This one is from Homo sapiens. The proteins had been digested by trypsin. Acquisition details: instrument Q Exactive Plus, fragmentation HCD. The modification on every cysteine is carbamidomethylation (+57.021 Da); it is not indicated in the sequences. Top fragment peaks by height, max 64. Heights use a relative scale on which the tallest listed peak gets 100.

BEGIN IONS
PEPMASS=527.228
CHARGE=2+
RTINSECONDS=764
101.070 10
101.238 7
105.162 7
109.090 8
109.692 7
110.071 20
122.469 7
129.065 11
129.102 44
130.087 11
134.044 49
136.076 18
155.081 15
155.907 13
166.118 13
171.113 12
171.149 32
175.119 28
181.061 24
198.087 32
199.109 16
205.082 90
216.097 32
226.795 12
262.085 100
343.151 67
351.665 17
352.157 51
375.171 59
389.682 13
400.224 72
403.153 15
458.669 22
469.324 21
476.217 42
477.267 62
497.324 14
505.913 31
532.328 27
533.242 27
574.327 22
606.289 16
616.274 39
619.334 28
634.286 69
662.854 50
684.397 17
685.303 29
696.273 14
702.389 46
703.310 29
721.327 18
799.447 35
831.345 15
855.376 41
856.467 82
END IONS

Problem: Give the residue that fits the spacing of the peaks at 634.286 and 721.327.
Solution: The match is serine (S): gap 87.041, residue mass 87.032.

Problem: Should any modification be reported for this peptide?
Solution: Yes, the peptide has oxidation on M2.

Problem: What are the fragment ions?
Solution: Imm-Q at 101.07, y1 at 134.04, b2-CH4SO at 198.09, y2 at 205.08, b2 at 262.09, b3 at 375.17, b4 at 476.22, b5 at 533.24, a6 at 606.29, b6-H2O at 616.27, b6 at 634.29, b7-H2O at 703.31, b7 at 721.33

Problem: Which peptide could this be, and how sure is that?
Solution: NM(ox)ITGTSQAD 0.99